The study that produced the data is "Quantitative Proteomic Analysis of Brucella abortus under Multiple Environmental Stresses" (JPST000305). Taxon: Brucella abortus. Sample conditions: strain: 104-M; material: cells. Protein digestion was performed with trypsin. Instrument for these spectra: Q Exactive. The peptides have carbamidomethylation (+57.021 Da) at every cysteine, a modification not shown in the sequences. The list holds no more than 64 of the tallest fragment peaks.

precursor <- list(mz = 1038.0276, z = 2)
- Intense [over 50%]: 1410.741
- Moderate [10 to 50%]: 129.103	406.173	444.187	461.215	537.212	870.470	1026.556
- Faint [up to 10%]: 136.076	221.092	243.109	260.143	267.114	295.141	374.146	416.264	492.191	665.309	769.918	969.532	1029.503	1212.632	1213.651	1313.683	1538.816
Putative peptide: YGGQMKPTWGVPVEEIQR, 99%
Chemical formula: C93H143N25O27S | Calculated monoisotopic mass: 2074.0306 Da | Precursor error: +4.8 ppm | Share of listed intensity explained: 82% | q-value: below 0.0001 | From protein: Fructose-1,6-bisphosphate aldolase (fbaA, Q578Z2) | Protein positions: 248-265 | Neutral mass: 2074.041 Da | Order not fixed by the main ion series: Y1-G2, G3-Q4, P12-E15, I16-R18
Fragment matches: 136.076 (Y immonium), 221.092 (b2+), 243.109 (GGQ internal), 260.143 (MK internal), 374.146 (GGQM internal), 406.173 (b4+), 416.264 (y3+), 537.212 (b5+), 665.309 (b6+), 769.918 (y13++), 870.470 (y7+), 969.532 (y8+), 1026.556 (y9+), 1029.503 (prec-NH3++), 1212.632 (y10+), 1313.683 (y11+), 1410.741 (y12+), 1538.816 (y13+)